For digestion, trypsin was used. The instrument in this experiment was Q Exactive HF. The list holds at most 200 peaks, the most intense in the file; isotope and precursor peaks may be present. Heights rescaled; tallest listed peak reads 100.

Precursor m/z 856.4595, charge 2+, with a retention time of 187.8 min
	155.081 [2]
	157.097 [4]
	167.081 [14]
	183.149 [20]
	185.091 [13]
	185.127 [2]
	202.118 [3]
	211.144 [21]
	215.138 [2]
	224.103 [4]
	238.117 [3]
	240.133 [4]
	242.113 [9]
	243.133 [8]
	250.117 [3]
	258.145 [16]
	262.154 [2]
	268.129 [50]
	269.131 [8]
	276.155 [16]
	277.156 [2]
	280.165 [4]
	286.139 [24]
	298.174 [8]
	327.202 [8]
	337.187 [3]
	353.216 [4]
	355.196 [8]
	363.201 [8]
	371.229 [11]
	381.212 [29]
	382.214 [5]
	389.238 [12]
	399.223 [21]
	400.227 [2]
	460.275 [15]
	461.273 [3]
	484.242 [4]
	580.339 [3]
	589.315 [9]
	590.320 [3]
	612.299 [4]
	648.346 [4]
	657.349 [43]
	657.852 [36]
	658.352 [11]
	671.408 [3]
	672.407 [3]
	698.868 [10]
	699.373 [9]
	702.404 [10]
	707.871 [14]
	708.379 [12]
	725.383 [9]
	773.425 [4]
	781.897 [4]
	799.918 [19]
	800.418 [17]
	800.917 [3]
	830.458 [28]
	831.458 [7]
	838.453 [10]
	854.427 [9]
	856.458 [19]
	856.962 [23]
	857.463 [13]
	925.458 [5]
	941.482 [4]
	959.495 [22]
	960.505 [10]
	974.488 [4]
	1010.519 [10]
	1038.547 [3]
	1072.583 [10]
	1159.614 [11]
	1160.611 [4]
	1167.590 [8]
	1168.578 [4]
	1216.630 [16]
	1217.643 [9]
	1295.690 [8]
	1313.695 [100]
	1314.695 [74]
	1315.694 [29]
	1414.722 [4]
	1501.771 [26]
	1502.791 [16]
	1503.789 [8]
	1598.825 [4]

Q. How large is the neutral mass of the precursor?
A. A neutral mass of 1710.904 Da follows from (m/z − 1.00728) × 2.

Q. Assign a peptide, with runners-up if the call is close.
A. IPSTPGSLEGALEALEK
Confidence: 99%

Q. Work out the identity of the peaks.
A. 276.155 y2+; 389.238 y3+; 460.275 y4+; 589.315 y5+; 702.404 y6+; 830.458 y8+; 959.495 y9+; 1072.583 y10+; 1159.614 y11+; 1216.630 y12+; 1313.695 y13+; 657.349 y13++; 1414.722 y14+; 707.871 y14++; 1501.771 y15+; 1598.825 y16+; 799.918 y16++; 211.144 b2+; 298.174 b3+; 399.223 b4+; 1010.519 b11+; 258.145 y2-H2O+; 371.229 y3-H2O+; 941.482 y9-H2O+; 1295.690 y13-H2O+; 648.346 y13-H2O++; 698.868 y14-H2O++; 280.165 b3-H2O+; 381.212 b4-H2O+; 183.149 a2+; 856.458 prec++; 155.081 internal-PG; 157.097 internal-PS-CO; 167.081 internal-PS-H2O; 185.091 internal-PS; 185.127 internal-AL; 215.138 internal-LE-CO; 224.103 internal-PGS-H2O; 242.113 internal-PGS; 243.133 internal-LE; 268.129 internal-PST-H2O; 286.139 internal-PST; 355.196 internal-PGSL; 484.242 internal-PGSLE; 269.131 internal-PST-H2O iso1; 277.156 y2+ iso1; 382.214 b4-H2O+ iso1; 400.227 b4+ iso1; 590.320 y5+ iso1; 657.852 y13++ iso1; 658.352 y13++ iso2; 699.373 y14-H2O++ iso1; 708.379 y14++ iso1; 800.418 y16++ iso1; 800.917 y16++ iso2; 831.458 y8+ iso1; 856.962 prec++ iso1; 857.463 prec++ iso2; 960.505 y9+ iso1; 1160.611 y11+ iso1; 1217.643 y12+ iso1; 1314.695 y13+ iso1; 1315.694 y13+ iso2

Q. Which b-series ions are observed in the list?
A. b2, b3, b4 and b11.

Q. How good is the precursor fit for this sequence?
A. The theoretical m/z is 856.4593, which gives an error of +0.3 ppm.